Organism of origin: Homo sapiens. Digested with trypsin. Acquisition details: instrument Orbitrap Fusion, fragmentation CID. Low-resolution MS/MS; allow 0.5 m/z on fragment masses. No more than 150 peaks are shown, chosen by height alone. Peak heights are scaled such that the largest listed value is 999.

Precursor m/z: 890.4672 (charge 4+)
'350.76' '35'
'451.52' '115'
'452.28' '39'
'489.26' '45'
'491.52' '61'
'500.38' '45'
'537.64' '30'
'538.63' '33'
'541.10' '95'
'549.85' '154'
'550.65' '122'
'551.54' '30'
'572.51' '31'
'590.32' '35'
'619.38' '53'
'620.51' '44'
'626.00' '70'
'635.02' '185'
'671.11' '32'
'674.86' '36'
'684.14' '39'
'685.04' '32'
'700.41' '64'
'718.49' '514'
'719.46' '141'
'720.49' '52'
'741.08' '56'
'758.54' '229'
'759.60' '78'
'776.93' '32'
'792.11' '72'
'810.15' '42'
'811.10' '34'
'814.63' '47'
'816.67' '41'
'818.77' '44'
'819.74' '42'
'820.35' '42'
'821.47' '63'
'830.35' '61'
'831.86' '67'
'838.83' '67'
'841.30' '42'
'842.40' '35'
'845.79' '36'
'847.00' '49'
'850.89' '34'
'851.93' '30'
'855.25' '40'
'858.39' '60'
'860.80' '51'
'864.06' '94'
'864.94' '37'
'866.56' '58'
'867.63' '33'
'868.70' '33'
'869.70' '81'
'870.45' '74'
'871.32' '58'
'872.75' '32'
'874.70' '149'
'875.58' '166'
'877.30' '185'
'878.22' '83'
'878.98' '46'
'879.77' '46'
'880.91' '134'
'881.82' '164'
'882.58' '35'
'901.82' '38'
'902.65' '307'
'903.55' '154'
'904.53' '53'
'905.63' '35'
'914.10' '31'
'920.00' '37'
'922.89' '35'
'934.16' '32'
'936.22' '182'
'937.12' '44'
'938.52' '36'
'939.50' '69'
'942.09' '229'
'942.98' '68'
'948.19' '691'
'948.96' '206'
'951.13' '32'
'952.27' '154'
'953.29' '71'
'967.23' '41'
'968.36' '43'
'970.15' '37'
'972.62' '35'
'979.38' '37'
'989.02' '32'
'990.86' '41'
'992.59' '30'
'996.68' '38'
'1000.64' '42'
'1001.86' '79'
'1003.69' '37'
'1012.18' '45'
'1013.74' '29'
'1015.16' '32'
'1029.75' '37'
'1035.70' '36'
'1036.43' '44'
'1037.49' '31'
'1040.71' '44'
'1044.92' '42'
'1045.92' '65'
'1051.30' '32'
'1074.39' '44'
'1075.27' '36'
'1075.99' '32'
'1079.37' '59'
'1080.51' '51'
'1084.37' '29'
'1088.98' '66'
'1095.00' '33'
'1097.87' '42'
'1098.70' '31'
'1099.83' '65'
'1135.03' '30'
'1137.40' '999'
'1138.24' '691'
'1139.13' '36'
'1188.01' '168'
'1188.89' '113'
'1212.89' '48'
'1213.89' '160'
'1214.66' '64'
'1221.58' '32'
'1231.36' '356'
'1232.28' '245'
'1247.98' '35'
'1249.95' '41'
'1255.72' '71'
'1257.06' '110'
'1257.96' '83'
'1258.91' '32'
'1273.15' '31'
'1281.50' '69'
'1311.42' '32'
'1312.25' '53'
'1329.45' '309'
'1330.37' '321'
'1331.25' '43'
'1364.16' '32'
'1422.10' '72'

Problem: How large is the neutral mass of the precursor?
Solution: Using (m/z − 1.00728) × 4, the mass is 3557.840 Da.

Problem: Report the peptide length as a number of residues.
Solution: Residues: 27.

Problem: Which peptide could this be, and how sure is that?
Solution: (tmtpro)-ALTQPSPVSTPSSVQFFLQEDDSADRK(tmtpro)
Conf.: 99%
Next best: none

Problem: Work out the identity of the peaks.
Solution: y1 (451.52), b4 (718.49), b4 iso1 (719.46), y17^3+ (758.54), a6 (874.70), b6 (902.65), b6 iso1 (903.55), y23^3+ (948.19), y13^2+ (952.27), y17^2+ (1137.40), y18^2+ (1188.01), y19^2+ (1231.36), y21^2+ (1329.45)